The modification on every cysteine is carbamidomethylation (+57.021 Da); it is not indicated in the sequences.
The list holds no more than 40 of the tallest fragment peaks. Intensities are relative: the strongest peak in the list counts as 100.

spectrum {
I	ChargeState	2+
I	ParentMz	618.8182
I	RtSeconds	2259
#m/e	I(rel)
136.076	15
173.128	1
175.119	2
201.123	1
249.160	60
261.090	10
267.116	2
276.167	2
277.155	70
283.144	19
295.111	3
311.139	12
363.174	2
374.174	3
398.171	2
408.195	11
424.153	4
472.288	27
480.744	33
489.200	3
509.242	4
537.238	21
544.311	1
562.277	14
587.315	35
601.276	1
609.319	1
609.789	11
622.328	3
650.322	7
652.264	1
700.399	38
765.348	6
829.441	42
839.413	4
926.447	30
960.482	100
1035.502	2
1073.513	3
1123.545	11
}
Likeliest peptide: IYMEIDPVTR
ID confidence: very high
Modifications: none; Chemical formula: C55H89N13O17S; Precursor mass error: -0.1 ppm; Cleavages seen: 8 of 9; Measured neutral mass: 1235.622 Da; Residues whose order the peaks leave open: P7-V8
Identified fragments:
- imm Y, 136.076
- internal VT-28, 173.128
- y1, 175.119
- internal VT, 201.123
- a2, 249.160
- internal ME, 261.090
- internal YM-28, 267.116
- y2, 276.167
- b2, 277.155
- internal YM, 295.111
- internal MEI, 374.174
- b3, 408.195
- internal YME, 424.153
- y4, 472.288
- y8^2+, 480.744
- internal MEID, 489.200
- a4, 509.242
- b4, 537.238
- y9^2+, 562.277
- y5, 587.315
- a5, 622.328
- b5, 650.322
- y6, 700.399
- b6, 765.348
- y7, 829.441
- y8, 960.482
- y9, 1123.545

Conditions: Experimental condition: run type: standard. Fragment ions were generated by HCD. Origin: chemical peptide synthesis.